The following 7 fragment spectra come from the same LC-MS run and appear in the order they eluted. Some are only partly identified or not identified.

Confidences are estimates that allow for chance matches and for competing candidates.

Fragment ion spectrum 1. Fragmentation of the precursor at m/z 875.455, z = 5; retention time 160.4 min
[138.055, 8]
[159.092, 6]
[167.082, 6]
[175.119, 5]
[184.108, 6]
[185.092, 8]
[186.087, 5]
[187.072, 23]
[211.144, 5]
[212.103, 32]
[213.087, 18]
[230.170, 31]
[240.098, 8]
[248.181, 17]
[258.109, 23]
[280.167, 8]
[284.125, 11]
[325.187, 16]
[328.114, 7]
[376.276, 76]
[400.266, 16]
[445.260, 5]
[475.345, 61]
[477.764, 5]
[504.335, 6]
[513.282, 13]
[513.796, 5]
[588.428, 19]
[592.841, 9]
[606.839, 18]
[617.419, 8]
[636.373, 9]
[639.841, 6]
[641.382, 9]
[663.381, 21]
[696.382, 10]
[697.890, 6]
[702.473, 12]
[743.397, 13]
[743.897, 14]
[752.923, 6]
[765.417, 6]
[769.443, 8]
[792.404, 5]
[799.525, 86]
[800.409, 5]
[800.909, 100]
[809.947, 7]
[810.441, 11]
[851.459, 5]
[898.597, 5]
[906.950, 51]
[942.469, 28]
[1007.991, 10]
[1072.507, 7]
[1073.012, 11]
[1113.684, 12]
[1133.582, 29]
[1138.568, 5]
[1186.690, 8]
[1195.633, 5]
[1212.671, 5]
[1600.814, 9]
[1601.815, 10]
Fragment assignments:
| m/z | ion |
|---|---|
| 376.276 | y(1) |
| 475.345 | y(2) |
| 588.428 | y(3) |
| 702.473 | y(4) |
| 799.525 | y(5) |
| 400.266 | y(5)^2 |
| 898.597 | y(6) |
| 1113.684 | y(8) |
| 513.796 | b(7)^2 |
| 1212.671 | b(8) |
| 606.839 | b(8)^2 |
| 663.381 | b(9)^2 |
| 743.397 | b(10)^2 |
| 1600.814 | b(11) |
| 800.909 | b(11)^2 |
| 906.950 | b(13)^2 |
| 942.469 | b(14)^2 |
| 1007.991 | b(15)^2 |
| 1072.507 | b(16)^2 |
| 1195.633 | b(8)-NH3 |
| 792.404 | b(11)-NH3^2 |
| 184.108 | internal PN-CO |
| 185.092 | internal DP-CO |
| 186.087 | internal QG |
| 187.072 | internal DA |
| 211.144 | internal PL |
| 212.103 | internal PN |
| 213.087 | internal DP |
| 240.098 | internal EQ-H2O |
| 258.109 | internal EQ |
| 284.125 | internal PDA |
| 325.187 | internal PVQ |
| 328.114 | internal DPD |
| 159.092 | imm W |
| 230.170 | cleaved tag |
| 743.897 | b(10)^2 M+1 |
| 1073.012 | b(16)^2 M+1 |
| 1601.815 | b(11) M+1 |
Peptide: [TMT6plex]-QTRPVQSWLC[Carbamidomethyl]DPDAMEQGETPLTM[Oxidation]LQSQVPNIVK[TMT6plex] picked at isotope +2, moderate, 75%; else [TMT6plex]-QTRPVQSWLC[Carbamidomethyl]DPDAMEQGETP[Oxidation]LTMLQSQVPNIVK[TMT6plex] picked at isotope +2, very weak, 15%
Protein match: Cullin-associated NEDD8-dissociated protein 1 (CAND1, Q86VP6)

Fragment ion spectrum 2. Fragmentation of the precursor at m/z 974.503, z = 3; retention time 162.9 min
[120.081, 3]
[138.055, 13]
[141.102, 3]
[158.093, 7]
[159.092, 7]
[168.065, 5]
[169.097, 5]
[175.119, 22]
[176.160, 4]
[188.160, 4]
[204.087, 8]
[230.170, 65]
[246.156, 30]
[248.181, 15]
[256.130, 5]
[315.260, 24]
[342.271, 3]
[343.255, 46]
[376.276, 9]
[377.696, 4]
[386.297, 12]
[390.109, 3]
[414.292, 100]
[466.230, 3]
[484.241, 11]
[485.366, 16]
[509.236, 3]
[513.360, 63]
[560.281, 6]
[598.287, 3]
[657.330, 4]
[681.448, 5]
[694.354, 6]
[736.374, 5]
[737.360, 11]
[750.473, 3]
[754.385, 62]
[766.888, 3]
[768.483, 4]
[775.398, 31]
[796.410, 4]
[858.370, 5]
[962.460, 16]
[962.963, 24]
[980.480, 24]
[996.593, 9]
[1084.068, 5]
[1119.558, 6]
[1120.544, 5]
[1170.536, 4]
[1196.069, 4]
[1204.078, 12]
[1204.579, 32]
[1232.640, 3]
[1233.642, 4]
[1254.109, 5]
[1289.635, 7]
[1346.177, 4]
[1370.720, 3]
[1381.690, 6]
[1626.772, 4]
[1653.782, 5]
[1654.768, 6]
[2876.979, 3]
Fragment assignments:
| m/z | ion |
|---|---|
| 175.119 | y(1) |
| 246.156 | y(2) |
| 560.281 | y(5) |
| 657.330 | y(6) |
| 754.385 | y(7) |
| 377.696 | y(7)^2 |
| 980.480 | y(9) |
| 775.398 | y(13)^2 |
| 962.460 | y(16)^2 |
| 1204.078 | y(21)^2 |
| 343.255 | b(1) |
| 414.292 | b(2) |
| 513.360 | b(3) |
| 681.448 | b(5) |
| 768.483 | b(6) |
| 996.593 | b(8) |
| 1370.720 | b(11) |
| 158.093 | y(1)-NH3 |
| 736.374 | y(7)-H2O |
| 737.360 | y(7)-NH3 |
| 1119.558 | y(10)-NH3 |
| 1232.640 | y(11)-NH3 |
| 766.888 | y(13)-NH3^2 |
| 750.473 | b(6)-H2O |
| 315.260 | a(1) |
| 386.297 | a(2) |
| 485.366 | a(3) |
| 141.102 | internal PA-CO |
| 169.097 | internal PA |
| 256.130 | internal PAS |
| 390.109 | internal C[Carbamidomethyl]DN |
| 484.241 | internal PASLD |
| 509.236 | internal PPGQE |
| 159.092 | imm W |
| 230.170 | cleaved tag |
| 962.963 | y(16)^2 M+1 |
| 1204.579 | y(21)^2 M+1 |
| 1233.642 | y(11)-NH3 M+1 |
Peptide: [TMT6plex]-LAVPASLDVC[Carbamidomethyl]DNWLRPEPPGQEAR picked at isotope +2, strong, 95%
Intensity explained: 83% | Bond coverage: 13 of 23 | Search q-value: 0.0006 | Protein match: MICAL-like protein 2 (MICALL2, Q8IY33)

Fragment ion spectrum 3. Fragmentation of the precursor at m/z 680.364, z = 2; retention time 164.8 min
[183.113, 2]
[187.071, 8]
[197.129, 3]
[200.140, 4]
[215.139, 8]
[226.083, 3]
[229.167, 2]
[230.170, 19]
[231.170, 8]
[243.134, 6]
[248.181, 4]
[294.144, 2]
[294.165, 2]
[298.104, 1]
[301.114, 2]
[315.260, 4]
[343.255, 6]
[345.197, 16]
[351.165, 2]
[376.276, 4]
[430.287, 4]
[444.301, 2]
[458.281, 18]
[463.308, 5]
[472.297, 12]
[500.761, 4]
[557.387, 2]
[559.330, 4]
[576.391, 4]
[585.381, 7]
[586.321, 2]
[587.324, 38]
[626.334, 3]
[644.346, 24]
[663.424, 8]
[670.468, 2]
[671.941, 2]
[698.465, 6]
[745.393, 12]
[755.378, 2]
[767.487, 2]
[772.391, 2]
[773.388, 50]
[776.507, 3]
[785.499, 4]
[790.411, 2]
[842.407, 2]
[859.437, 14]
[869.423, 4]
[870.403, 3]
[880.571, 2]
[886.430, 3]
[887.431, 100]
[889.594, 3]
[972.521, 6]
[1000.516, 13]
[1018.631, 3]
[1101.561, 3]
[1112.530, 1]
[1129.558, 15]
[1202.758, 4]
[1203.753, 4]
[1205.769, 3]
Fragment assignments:
| m/z | ion |
|---|---|
| 231.170 | y(2) |
| 345.197 | b(1) |
| 458.281 | b(2) |
| 587.324 | b(3) |
| 644.346 | b(4) |
| 773.388 | b(5) |
| 887.431 | b(6) |
| 1000.516 | b(7) |
| 1129.558 | b(8) |
| 626.334 | b(4)-H2O |
| 755.378 | b(5)-H2O |
| 869.423 | b(6)-H2O |
| 870.403 | b(6)-NH3 |
| 1112.530 | b(8)-NH3 |
| 430.287 | a(2) |
| 559.330 | a(3) |
| 745.393 | a(5) |
| 859.437 | a(6) |
| 972.521 | a(7) |
| 1101.561 | a(8) |
| 187.071 | internal EG |
| 215.139 | internal LE-CO |
| 243.134 | internal LE |
| 301.114 | internal GEN |
| 230.170 | cleaved tag |
Peptide: [TMT6plex]-DLEGENIEIV, very strong, 99%
Intensity explained: 75% | Bond coverage: 8 of 9 | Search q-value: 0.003 | Protein match: Heterogeneous nuclear ribonucleoprotein Q (SYNCRIP, O60506) | Cleavage: one end was not made by the enzyme

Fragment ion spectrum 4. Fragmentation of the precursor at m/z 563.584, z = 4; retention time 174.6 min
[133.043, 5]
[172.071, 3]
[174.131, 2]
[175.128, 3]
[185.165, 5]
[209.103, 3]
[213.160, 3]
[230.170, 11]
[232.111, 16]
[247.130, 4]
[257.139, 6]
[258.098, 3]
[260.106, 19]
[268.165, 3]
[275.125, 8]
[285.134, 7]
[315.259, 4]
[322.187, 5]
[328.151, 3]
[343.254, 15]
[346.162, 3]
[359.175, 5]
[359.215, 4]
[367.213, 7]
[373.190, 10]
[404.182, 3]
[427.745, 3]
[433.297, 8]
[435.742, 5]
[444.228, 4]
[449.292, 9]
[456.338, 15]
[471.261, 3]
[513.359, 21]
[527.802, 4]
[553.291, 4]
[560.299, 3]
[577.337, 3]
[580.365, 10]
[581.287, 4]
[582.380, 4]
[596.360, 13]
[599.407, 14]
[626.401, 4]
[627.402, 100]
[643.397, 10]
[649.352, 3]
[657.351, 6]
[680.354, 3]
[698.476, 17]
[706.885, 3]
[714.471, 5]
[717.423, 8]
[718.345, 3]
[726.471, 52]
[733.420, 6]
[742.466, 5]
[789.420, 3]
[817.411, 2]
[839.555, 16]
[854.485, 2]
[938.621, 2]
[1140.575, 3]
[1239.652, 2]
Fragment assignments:
| m/z | ion |
|---|---|
| 433.297 | y(2) |
| 580.365 | y(3) |
| 733.420 | y(4) |
| 367.213 | y(4)^2 |
| 435.742 | y(5)^2 |
| 471.261 | y(6)^2 |
| 527.802 | y(7)^2 |
| 577.337 | y(8)^2 |
| 657.351 | y(9)^2 |
| 706.885 | y(10)^2 |
| 343.254 | b(1) |
| 456.338 | b(2) |
| 513.359 | b(3) |
| 627.402 | b(4) |
| 726.471 | b(5) |
| 839.555 | b(6) |
| 938.621 | b(7) |
| 315.259 | a(1) |
| 599.407 | a(4) |
| 698.476 | a(5) |
| 172.071 | internal GN |
| 185.165 | internal VL-CO |
| 209.103 | internal AH |
| 213.160 | internal VL |
| 232.111 | internal VC[Carbamidomethyl]-CO |
| 260.106 | internal VC[Carbamidomethyl] |
| 322.187 | internal LAH |
| 359.175 | internal VC[Carbamidomethyl]V |
| 373.190 | internal LVC[Carbamidomethyl] |
| 444.228 | internal C[Carbamidomethyl]VLA |
| 133.043 | imm C(cam) |
| 230.170 | cleaved tag |
Peptide: [TMT6plex]-LLGNVLVC[Carbamidomethyl]VLAHH[Oxidation]FGK[TMT6plex], weak, 40%; else [TMT6plex]-LLGNVLVC[Carbamidomethyl]VLAH[Oxidation]HFGK[TMT6plex], very weak, 25%

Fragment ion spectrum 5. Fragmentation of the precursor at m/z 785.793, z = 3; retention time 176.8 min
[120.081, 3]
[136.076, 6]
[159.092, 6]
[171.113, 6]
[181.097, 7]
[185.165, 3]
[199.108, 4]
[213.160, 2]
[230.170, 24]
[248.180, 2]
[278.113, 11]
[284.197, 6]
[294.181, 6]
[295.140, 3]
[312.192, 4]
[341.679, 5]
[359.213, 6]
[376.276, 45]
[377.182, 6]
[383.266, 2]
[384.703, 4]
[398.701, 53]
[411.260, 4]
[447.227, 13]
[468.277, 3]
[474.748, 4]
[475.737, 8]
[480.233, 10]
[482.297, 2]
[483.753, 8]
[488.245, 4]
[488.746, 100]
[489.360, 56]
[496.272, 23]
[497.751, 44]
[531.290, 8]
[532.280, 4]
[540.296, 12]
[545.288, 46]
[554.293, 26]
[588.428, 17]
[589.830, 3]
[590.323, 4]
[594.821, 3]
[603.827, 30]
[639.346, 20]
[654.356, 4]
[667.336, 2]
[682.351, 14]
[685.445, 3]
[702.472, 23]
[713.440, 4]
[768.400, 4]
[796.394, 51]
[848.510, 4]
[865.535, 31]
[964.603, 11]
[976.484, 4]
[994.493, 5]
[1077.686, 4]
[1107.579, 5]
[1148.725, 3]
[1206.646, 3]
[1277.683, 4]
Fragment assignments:
| m/z | ion |
|---|---|
| 376.276 | y(1) |
| 489.360 | y(2) |
| 588.428 | y(3) |
| 702.472 | y(4) |
| 865.535 | y(5) |
| 964.603 | y(6) |
| 1077.686 | y(7) |
| 1148.725 | y(8) |
| 359.213 | b(1) |
| 496.272 | b(2) |
| 682.351 | b(3) |
| 341.679 | b(3)^2 |
| 796.394 | b(4) |
| 398.701 | b(4)^2 |
| 447.227 | b(5)^2 |
| 994.493 | b(6) |
| 497.751 | b(6)^2 |
| 1107.579 | b(7) |
| 554.293 | b(7)^2 |
| 1206.646 | b(8) |
| 603.827 | b(8)^2 |
| 1277.683 | b(9) |
| 639.346 | b(9)^2 |
| 685.445 | y(4)-NH3 |
| 848.510 | y(5)-NH3 |
| 976.484 | b(6)-H2O |
| 488.746 | b(6)-H2O^2 |
| 545.288 | b(7)-H2O^2 |
| 594.821 | b(8)-H2O^2 |
| 468.277 | a(2) |
| 654.356 | a(3) |
| 768.400 | a(4) |
| 171.113 | internal VA |
| 181.097 | internal PT-H2O |
| 185.165 | internal IV-CO |
| 199.108 | internal PT |
| 213.160 | internal IV |
| 278.113 | internal YN |
| 284.197 | internal IVA |
| 294.181 | internal PTI-H2O |
| 312.192 | internal PTI |
| 377.182 | internal VYN |
| 383.266 | internal VALV |
| 411.260 | internal PTIV |
| 482.297 | internal PTIVA |
| 136.076 | imm Y |
| 159.092 | imm W |
| 230.170 | cleaved tag |
Peptide: [TMT6plex]-EHWNPTIVALVYNVLK[TMT6plex] picked at isotope +1, very strong, 99%
Intensity explained: 90% | Bond coverage: 15 of 15 | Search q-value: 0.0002 | Protein match: Serine/threonine-protein phosphatase 2A 56 kDa regulatory subunit alpha isoform (PPP2R5A, Q15172)

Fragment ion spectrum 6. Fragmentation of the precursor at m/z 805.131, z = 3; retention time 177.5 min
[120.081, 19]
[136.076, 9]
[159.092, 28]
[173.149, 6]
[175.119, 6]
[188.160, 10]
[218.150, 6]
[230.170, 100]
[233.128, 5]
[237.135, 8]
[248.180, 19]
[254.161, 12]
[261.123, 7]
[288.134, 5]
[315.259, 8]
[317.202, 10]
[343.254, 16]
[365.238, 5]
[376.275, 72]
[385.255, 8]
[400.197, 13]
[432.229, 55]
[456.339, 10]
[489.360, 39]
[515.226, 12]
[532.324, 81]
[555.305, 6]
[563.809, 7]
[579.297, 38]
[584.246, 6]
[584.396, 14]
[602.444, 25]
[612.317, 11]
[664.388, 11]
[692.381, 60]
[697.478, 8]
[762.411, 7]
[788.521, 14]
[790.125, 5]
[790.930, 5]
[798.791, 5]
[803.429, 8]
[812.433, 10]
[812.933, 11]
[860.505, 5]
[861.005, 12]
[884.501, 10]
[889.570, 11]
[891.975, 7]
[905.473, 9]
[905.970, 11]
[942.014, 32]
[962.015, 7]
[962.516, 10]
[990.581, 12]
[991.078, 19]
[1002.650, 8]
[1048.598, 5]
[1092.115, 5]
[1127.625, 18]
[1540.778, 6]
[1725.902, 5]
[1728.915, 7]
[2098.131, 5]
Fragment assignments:
| m/z | ion |
|---|---|
| 376.275 | y(1) |
| 489.360 | y(2) |
| 602.444 | y(3) |
| 788.521 | y(4) |
| 889.570 | y(5) |
| 1002.650 | y(6) |
| 860.505 | y(12)^2 |
| 990.581 | y(14)^2 |
| 317.202 | b(1) |
| 432.229 | b(2) |
| 579.297 | b(3) |
| 692.381 | b(4) |
| 612.317 | b(8)^2 |
| 812.433 | b(12)^2 |
| 905.473 | b(13)^2 |
| 962.015 | b(14)^2 |
| 803.429 | b(12)-H2O^2 |
| 664.388 | a(4) |
| 798.791 | p-NH3^3 |
| 233.128 | internal PY-CO |
| 261.123 | internal PY |
| 288.134 | internal TW |
| 120.081 | imm F |
| 136.076 | imm Y |
| 159.092 | imm W |
| 230.170 | cleaved tag |
| 812.933 | b(12)^2 M+1 |
| 861.005 | y(12)^2 M+1 |
| 905.970 | b(13)^2 M+1 |
| 962.516 | b(14)^2 M+1 |
| 991.078 | y(14)^2 M+1 |
Peptide: [TMT6plex]-SDFIPYRDSVLTWLLK[TMT6plex] picked at isotope +2, very strong, 99%
Intensity explained: 63% | Bond coverage: 11 of 15 | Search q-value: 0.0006 | Protein match: Kinesin-like protein KIF1C (KIF1C, O43896)

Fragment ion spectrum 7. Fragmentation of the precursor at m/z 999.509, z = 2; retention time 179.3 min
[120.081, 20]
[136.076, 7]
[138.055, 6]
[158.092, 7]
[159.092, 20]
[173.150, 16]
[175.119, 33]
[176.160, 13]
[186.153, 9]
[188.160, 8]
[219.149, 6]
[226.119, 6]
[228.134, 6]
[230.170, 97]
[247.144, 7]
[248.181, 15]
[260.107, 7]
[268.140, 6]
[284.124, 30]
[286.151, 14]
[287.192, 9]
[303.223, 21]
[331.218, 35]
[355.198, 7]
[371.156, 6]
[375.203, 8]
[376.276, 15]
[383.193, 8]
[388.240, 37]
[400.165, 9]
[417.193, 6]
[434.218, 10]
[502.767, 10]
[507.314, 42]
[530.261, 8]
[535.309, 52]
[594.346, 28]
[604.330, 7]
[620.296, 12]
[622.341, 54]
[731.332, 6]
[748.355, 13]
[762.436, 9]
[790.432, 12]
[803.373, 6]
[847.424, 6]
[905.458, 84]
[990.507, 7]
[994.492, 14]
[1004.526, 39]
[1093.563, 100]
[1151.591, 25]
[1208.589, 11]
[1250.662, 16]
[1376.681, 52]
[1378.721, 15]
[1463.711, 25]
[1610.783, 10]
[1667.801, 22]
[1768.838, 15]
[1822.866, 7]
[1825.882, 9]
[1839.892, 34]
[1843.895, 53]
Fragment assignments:
| m/z | ion |
|---|---|
| 175.119 | y(1) |
| 434.218 | y(3) |
| 620.296 | y(4) |
| 748.355 | y(5) |
| 847.424 | y(6) |
| 994.492 | y(7) |
| 1093.563 | y(8) |
| 1208.589 | y(9) |
| 1376.681 | y(11) |
| 1463.711 | y(12) |
| 1610.783 | y(13) |
| 1667.801 | y(14) |
| 331.218 | b(1) |
| 388.240 | b(2) |
| 535.309 | b(3) |
| 622.341 | b(4) |
| 790.432 | b(6) |
| 905.458 | b(7) |
| 1004.526 | b(8) |
| 1151.591 | b(9) |
| 1250.662 | b(10) |
| 1378.721 | b(11) |
| 158.092 | y(1)-NH3 |
| 286.151 | y(2)-NH3 |
| 417.193 | y(3)-NH3 |
| 731.332 | y(5)-NH3 |
| 604.330 | b(4)-H2O |
| 303.223 | a(1) |
| 507.314 | a(3) |
| 594.346 | a(4) |
| 762.436 | a(6) |
| 990.507 | p-H2O^2 |
| 219.149 | internal VF-CO |
| 228.134 | internal VQ |
| 247.144 | internal VF |
| 260.107 | internal MQ |
| 284.124 | internal PAD |
| 371.156 | internal SPAD |
| 375.203 | internal FVQ |
| 383.193 | internal PADV |
| 530.261 | internal PADVF |
| 120.081 | imm F |
| 159.092 | imm W |
| 230.170 | cleaved tag |
Peptide: [TMT6plex]-TGFSPADVFVQWMQR, very strong, 99%
Intensity explained: 80% | Bond coverage: 12 of 14 | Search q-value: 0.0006 | Cleavage: one end was not made by the enzyme

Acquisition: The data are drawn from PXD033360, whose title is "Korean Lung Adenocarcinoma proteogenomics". Material from Homo sapiens was analysed. Conditions of this sample: material: lung tissue; clinical group: never-smoker lung adenocarcinoma without EGFR or ALK alteration; extract: tryptic peptides, high-pH reversed-phase fraction, global proteome; fraction: 1. Cleavage enzyme: trypsin. Acquisition details: instrument Q Exactive, fragmentation HCD.